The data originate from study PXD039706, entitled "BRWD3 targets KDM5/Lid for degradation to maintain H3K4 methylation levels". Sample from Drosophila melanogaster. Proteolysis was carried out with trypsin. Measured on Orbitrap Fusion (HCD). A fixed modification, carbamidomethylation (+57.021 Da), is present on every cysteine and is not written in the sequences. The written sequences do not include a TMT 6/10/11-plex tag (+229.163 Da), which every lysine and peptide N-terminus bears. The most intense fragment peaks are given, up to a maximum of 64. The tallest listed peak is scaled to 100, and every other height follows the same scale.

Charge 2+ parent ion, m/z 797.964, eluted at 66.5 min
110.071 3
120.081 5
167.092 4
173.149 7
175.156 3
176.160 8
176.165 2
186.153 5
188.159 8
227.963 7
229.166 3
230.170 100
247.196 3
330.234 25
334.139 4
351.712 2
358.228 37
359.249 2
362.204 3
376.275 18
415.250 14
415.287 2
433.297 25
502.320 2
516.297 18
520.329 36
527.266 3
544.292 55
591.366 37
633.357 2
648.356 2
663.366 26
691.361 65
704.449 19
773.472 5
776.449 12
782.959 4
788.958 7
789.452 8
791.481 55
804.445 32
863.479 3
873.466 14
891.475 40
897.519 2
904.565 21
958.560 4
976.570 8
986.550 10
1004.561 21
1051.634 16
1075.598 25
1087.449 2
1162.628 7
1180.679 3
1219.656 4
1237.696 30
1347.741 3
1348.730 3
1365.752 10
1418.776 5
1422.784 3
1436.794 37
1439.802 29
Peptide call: QGEFISLASGK
Confidence in the match: 99%
PTMs: only the fixed ones
Theoretical neutral mass: 1593.9132 Da
Explained intensity: 83%
Measured neutral mass: 1593.913 Da
Residues the ladder does not order: none
Peaks accounted for: 230.17 -> tag ion | 691.36 -> b(4) | 791.48 -> y(6) | 544.29 -> b(3) | 891.48 -> b(6) | 358.23 -> b(1) | 591.37 -> y(4) | 520.33 -> y(3) | 804.45 -> b(5) | 1237.70 -> y(10) | 663.37 -> a(4) | 330.23 -> a(1) | 433.30 -> y(2) | 1075.60 -> b(8) | 1004.56 -> b(7) | 904.57 -> y(7) | 704.45 -> y(5) | 376.28 -> y(1) | 516.30 -> a(3) | 1051.63 -> y(8) | 415.25 -> b(2) | 873.47 -> b(6)-H2O | 776.45 -> a(5) | 986.55 -> b(7)-H2O | 976.57 -> a(7) | 789.45 -> precursor-NH3 2+ | 1162.63 -> b(9) | 788.96 -> precursor-H2O 2+ | 120.08 -> imm. F | 773.47 -> y(6)-H2O | 1219.66 -> b(10) | 334.14 -> int GEF | 1180.68 -> y(9) | 527.27 -> b(3)-NH3 | 863.48 -> a(6) | 502.32 -> y(3)-H2O | 415.29 -> y(2)-H2O | 359.25 -> y(1)-NH3